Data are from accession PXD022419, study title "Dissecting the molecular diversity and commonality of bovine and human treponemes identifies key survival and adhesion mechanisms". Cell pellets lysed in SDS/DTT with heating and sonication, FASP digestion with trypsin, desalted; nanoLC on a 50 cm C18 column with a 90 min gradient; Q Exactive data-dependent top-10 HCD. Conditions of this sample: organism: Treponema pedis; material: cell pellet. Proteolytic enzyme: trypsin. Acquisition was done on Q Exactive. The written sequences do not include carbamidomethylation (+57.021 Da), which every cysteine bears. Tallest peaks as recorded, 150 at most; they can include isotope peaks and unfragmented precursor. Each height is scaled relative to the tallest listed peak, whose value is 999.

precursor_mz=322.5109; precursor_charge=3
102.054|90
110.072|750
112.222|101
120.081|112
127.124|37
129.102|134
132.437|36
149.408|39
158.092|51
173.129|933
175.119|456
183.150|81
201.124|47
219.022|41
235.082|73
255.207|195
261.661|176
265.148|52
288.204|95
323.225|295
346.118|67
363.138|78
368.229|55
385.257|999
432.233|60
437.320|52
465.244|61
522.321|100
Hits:
  SIENHPLR | very high
Mods: none; Error: +1.9 ppm; Explained intensity: 71%; Backbone bonds with an ion: 5 of 7; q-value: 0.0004; Protein match: DUF1015 domain-containing protein (TPE_1961, S5ZVT9)
Peaks accounted for:
immonium E	102.054
immonium H	110.072
y1-NH3	158.092
a2	173.129
y1	175.119
b2	201.124
y4++	261.661
y2	288.204
y3-NH3	368.229
y3	385.257
y4	522.321